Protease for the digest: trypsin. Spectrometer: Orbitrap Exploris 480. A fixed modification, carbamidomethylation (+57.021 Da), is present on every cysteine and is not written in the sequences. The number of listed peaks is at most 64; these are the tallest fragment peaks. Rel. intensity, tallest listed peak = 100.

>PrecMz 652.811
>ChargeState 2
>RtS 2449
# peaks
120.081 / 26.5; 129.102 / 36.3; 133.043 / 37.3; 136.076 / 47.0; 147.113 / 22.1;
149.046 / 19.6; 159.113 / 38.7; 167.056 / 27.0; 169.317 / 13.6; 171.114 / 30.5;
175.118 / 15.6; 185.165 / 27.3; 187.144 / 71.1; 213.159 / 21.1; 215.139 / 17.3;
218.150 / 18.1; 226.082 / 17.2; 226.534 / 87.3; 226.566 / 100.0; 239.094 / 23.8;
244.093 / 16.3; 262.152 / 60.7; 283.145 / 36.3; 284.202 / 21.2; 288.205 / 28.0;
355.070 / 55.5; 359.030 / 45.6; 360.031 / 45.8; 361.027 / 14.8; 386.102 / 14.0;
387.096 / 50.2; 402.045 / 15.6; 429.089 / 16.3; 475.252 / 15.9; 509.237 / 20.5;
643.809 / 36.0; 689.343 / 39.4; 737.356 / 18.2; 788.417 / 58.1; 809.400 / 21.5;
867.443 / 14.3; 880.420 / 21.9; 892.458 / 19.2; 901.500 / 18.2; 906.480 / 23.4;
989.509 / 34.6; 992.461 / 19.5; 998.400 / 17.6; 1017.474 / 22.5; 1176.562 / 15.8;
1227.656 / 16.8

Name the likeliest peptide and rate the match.
QDCIVDVDAAAK (0.99)

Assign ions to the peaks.
129.102 (y1-H2O), 133.043 (immonium C(cam)), 147.113 (y1), 218.150 (y2), 226.082 (b2-H2O), 244.093 (b2), 387.096 (b3-NH3), 475.252 (y5), 643.809 (p-H2O 2+), 689.343 (y7), 788.417 (y8), 901.500 (y9), 1176.562 (y11)

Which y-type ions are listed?
y1, y2, y5, y7, y8, y9 and y11.